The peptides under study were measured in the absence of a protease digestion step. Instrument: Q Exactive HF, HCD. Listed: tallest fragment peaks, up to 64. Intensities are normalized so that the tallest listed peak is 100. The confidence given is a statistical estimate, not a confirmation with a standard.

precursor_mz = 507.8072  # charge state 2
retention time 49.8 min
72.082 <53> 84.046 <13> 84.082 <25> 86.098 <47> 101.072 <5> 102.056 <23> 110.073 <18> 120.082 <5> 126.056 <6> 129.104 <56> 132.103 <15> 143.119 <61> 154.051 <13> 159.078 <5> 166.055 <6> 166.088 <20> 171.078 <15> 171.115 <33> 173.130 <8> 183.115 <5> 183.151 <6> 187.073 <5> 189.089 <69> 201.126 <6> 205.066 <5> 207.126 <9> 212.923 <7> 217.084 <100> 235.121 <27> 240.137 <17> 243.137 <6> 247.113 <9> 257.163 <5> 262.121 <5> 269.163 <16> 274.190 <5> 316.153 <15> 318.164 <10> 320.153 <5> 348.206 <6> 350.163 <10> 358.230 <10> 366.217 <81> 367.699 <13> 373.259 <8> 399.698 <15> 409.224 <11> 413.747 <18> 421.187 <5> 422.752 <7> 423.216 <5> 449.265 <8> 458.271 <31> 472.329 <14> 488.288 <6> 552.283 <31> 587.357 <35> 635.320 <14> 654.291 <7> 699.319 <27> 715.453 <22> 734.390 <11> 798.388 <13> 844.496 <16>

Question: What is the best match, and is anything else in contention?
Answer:
  GLEKDVVRV: very strong

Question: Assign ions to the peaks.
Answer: 274.190 [y2]; 373.259 [y3]; 472.329 [y4]; 587.357 [y5]; 715.453 [y6]; 358.230 [y6++]; 844.496 [y7]; 422.752 [y7++]; 171.115 [b2]; 449.265 [b8++]; 257.163 [y2-NH3]; 413.747 [y7-H2O++]; 143.119 [a2]; 72.082 [imm V]; 84.046 [imm E-H2O]; 84.082 [imm K-NH3]; 86.098 [imm L/I]; 102.056 [imm E]
Further peaks fit a co-eluting peptide: SEVM(+15.99)GEPHL/2 at m/z 507.74, with 132.103 [y1]; 217.084 [b2]; 269.163 [y2]; 316.153 [b3]; 366.217 [y3]; 552.283 [y5]; 699.319 [y6]; 798.388 [y7]